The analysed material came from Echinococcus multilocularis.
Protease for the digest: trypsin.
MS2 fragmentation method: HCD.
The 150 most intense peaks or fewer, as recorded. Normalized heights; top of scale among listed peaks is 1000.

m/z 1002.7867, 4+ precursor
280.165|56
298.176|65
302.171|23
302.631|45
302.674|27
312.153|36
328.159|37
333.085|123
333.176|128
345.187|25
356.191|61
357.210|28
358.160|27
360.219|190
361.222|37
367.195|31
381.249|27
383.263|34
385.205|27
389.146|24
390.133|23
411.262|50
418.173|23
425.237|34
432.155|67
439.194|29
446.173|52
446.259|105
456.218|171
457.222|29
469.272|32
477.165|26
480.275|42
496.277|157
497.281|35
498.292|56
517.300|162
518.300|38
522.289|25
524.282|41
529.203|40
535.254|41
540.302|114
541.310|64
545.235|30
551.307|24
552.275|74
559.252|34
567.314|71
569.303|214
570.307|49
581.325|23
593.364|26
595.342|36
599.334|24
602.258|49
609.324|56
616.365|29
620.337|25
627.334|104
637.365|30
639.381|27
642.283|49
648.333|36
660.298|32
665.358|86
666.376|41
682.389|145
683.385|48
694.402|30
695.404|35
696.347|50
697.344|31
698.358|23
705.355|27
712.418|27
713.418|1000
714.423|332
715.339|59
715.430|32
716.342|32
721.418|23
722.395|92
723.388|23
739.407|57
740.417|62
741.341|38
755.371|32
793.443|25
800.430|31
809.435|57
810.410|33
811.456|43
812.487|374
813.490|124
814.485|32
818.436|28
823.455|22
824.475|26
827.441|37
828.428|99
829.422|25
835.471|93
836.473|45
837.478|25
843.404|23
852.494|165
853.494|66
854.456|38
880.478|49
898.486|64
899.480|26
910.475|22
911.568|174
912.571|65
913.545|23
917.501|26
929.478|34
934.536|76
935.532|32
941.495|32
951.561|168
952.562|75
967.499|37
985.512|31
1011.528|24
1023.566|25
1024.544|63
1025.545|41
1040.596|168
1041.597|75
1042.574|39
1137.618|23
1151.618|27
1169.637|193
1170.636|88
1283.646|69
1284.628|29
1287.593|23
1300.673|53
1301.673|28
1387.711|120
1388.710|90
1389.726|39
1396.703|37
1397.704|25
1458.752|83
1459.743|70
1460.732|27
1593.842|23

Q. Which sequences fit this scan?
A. NVNQILGLVGC[+57.0215]DLLTISPSLLESLASMEEVVPVALDAK (very high, 99%)

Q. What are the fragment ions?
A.
y(7): 713.418
y(8): 812.487
y(7) isotope: 714.423
b(5): 569.303
y(11): 1169.637
b(4): 456.218
y(10): 1040.596
b(9): 951.561
b(8): 852.494
y(5): 517.300
int(PVALD): 496.277
b(6): 682.389
y(3): 333.176
y(8) isotope: 813.490
int(GC[+57.0215]D): 333.085
y(13): 1387.711
int(PSLLE): 540.302
y(4): 446.259
int(PSLLES): 627.334
b(8)-NH3: 835.471
y(13) isotope: 1388.710
y(11) isotope: 1170.636
b(6)-NH3: 665.358
y(14): 1458.752
b(9)-NH3: 934.536
y(10) isotope: 1041.597
b(9) isotope: 952.562
b(5)-NH3: 552.275
int(PVALDA): 567.314
y(14) isotope: 1459.743
b(12): 1283.646
int(VGC[+57.0215]D): 432.155
b(8) isotope: 853.494
int(ISP): 298.176
a(5): 541.310
int(NQI): 356.191
b(7): 739.407
int(ISP-H2O): 280.165
y(12): 1300.673
int(PSLL): 411.262
b(5) isotope: 570.307
b(8)-NH3 isotope: 836.473
y(5) isotope: 518.300
b(3): 328.159
y(7)-H2O: 695.404
int(PVALD) isotope: 497.281
int(EVVP): 425.237
int(LGLV): 383.263
int(NQIL): 469.272
b(9)-NH3 isotope: 935.532
y(7) 2nd isotope: 715.430
b(4) isotope: 457.222
b(4)-NH3: 439.194
y(6): 616.365
y(12) isotope: 1301.673
y(7)++: 357.210
y(11)-H2O: 1151.618
int(ISPS): 385.205
int(EEV): 358.160
int(PVAL): 381.249
int(SMEE): 477.165
y(10)-NH3: 1023.566
b(8)-NH3 2nd isotope: 837.478
y(6)-NH3: 599.334
int(C[+57.0215]DL): 389.146
int(MEE): 390.133
int(TIS): 302.171
b(15)-NH3: 1593.842

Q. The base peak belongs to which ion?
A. m/z 713.418 is y(7): the last 7 residues (PVALDAK), charge 1+.